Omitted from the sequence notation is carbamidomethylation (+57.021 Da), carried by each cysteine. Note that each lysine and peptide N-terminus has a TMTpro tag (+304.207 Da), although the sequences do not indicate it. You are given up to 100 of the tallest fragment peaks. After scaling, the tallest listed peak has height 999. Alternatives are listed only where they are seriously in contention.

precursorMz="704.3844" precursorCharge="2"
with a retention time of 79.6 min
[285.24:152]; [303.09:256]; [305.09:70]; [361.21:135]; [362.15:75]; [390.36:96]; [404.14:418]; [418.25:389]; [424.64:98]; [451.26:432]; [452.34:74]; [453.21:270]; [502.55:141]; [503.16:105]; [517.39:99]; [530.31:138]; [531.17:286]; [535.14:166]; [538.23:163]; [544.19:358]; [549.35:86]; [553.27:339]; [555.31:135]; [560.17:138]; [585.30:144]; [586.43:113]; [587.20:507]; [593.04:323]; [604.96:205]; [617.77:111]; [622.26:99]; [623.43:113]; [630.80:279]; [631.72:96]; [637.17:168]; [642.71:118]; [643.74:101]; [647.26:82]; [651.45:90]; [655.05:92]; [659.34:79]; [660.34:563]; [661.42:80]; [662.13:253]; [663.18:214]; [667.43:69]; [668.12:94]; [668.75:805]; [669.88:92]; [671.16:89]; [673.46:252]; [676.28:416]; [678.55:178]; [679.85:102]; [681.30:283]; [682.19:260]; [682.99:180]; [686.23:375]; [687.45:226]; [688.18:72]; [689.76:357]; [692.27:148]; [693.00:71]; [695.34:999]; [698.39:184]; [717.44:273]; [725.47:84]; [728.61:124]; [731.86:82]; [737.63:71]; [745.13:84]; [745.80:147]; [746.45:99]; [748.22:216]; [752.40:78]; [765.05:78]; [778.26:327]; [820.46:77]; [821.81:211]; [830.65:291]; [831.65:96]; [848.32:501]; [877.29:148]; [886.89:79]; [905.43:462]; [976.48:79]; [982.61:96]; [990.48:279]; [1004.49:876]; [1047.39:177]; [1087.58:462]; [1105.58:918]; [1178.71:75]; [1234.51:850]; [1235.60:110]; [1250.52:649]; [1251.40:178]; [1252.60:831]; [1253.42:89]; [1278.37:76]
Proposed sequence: ILEGMGVTFH, 0.99
Calculated mass: 1406.7553 Da
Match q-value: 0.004
Interpreted peaks: [(303.09, "y2"), (404.14, "y3"), (418.25, "b1"), (503.16, "y4"), (531.17, "b2"), (560.17, "y5"), (660.34, "b3"), (661.42, "b3 iso1"), (695.34, "parent-H2O(2+)"), (717.44, "b4"), (748.22, "y7"), (820.46, "a5"), (848.32, "b5"), (877.29, "y8"), (905.43, "b6"), (976.48, "a7"), (990.48, "y9"), (1004.49, "b7"), (1087.58, "b8-H2O"), (1105.58, "b8"), (1252.60, "b9"), (1253.42, "b9 iso1")]

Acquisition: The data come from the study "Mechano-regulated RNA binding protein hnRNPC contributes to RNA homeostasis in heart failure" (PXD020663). Derived from Homo sapiens. The protein sample was treated with trypsin for digestion. Run on Orbitrap Fusion Lumos, fragmented with CID. MS2 resolution: low (0.5 m/z tolerance).